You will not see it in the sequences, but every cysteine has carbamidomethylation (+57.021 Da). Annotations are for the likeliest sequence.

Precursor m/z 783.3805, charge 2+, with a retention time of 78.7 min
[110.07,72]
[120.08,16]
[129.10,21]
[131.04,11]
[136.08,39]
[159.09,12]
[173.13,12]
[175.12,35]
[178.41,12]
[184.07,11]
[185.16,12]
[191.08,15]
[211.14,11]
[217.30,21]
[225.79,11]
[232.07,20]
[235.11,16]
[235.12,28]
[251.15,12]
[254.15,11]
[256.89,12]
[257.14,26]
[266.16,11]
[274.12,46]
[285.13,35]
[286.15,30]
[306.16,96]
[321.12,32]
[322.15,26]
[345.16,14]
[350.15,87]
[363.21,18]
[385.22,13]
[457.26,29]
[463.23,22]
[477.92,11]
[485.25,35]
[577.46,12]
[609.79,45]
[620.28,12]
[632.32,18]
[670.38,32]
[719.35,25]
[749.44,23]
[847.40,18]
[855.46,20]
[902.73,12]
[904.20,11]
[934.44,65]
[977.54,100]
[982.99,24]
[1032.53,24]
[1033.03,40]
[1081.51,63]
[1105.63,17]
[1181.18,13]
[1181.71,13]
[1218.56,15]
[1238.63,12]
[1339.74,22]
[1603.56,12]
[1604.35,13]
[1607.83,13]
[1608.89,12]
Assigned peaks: y1 175.12 | y2 306.16 | y5 620.28 | y8 934.44 | y9 1081.51 | y10 1218.56 | y10++ 609.79 | b2 235.11 | b4 485.25 | b5 632.32 | b6 719.35 | b7 847.40 | a4 457.26 | H immonium 110.07 | F immonium 120.08
Peptide: FSLHFSQVQADMR
ID confidence: near certain
Precursor mass error: +0.5 ppm; Cleavages seen: 9 of 12; Protein's organism: Phaffia rhodozyma; Observed mass: 1564.746 Da

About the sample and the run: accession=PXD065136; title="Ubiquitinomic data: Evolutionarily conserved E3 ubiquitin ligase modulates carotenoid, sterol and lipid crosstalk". Taxon: Phaffia rhodozyma. Sample details: strain: CBS 6938; genotype: wild type; material: cells; time: 12 h culture; extract: K-ε-GG ubiquitin remnant peptide enrichment. Enzyme: trypsin. Spectra were acquired by HCD fragmentation; the instrument was Q Exactive HF-X.